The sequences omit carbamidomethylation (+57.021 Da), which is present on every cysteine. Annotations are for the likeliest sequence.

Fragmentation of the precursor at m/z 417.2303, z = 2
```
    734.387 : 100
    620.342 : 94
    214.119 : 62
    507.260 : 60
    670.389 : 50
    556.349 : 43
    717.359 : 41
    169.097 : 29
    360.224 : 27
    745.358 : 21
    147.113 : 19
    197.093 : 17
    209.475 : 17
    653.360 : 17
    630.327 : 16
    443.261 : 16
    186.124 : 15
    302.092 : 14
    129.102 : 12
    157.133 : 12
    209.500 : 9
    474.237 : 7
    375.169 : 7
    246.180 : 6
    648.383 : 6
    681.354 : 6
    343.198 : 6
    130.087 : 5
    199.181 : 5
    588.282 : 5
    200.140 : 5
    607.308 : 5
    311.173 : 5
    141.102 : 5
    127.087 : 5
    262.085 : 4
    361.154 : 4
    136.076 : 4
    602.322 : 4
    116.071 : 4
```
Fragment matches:
- y1, 147.113
- y2, 246.180
- y3, 360.224
- y4, 507.260
- y5, 620.342
- y6, 734.387
- b2, 214.119
- b4, 474.237
- b5, 588.282
- y1-H2O, 129.102
- y1-NH3, 130.087
- y3-NH3, 343.198
- y4-CH4SO, 443.261
- y5-CH4SO, 556.349
- y6-CH4SO, 670.389
- y6-NH3, 717.359
- b2-NH3, 197.093
- a2, 186.124
- internal M[Oxidation]N, 262.085
- internal M[Oxidation]NV, 361.154
- internal NIM[Oxidation], 375.169
Leading candidate: VNIM[Oxidation]NVK - confident, 99%
Calculated monoisotopic mass: 832.4477 Da; Matched intensity: 76%; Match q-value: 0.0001; Residues whose order the peaks leave open: none

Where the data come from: Experimental condition: organism: Liquorilactobacillus hordei; strain: TMW 1.1822; material: whole culture cells; treatment: none (single culture); time: 10 hour; medium: water kefir medium. The digesting enzyme was trypsin. Instrument: Q Exactive HF; fragmentation: HCD.